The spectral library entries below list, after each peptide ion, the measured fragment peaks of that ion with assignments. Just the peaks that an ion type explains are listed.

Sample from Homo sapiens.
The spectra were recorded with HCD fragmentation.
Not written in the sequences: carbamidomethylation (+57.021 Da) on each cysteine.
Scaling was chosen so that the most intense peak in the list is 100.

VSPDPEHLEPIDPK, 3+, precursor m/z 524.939
(110.072, 2) imm(H) | (129.103, 8) y1-H2O | (147.114, 8) y1 | (159.114, 24) a2 | (185.093, 8) int(SP) | (187.109, 19) b2 | (213.088, 14) int(PD) | (226.156, 14) y2-H2O
(244.167, 100) y2 | (326.172, 18) int(PID) | (364.163, 4) int(PEH) | (455.218, 3) int(EPID) | (462.903, 4) y12(3+) | (474.765, 3) y8(2+) | (477.249, 4) int(PEHL) | (569.333, 9) y5
(576.244, 6) int(PDPEH) | (587.812, 17) y10(2+) | (606.291, 11) int(PEHLE) | (645.328, 4) y11(2+) | (689.329, 7) int(PDPEHL) | (693.849, 11) y12(2+) | (698.374, 4) y6 | (737.366, 4) y13(2+)
(737.871, 4) y13(2+) iso1 | (811.459, 4) y7 | (948.523, 3) y8
Reliability: 99%

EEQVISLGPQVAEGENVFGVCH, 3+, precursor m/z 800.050
(101.071, 38) imm(Q) | (120.081, 87) imm(F) | (143.118, 43) int(LG-CO) | (156.077, 53) y1 | (171.112, 46) int(LG) | (201.122, 39) int(IS) | (226.118, 43) int(PQ) | (228.133, 35) int(QV)
(283.140, 32) int(GPQ) | (316.107, 77) y2 | (369.139, 83) b3-H2O | (387.148, 42) b3 | (468.206, 45) b4-H2O | (472.198, 73) y4 | (486.217, 57) b4 | (599.301, 40) b5
(619.265, 100) y5 | (668.321, 34) b6-H2O | (718.336, 33) y6 | (832.369, 20) y7 | (1018.433, 59) y9 | (1147.474, 41) y10 | (1218.514, 65) y11 | (1219.521, 68) y11 iso1
Reliability: 99%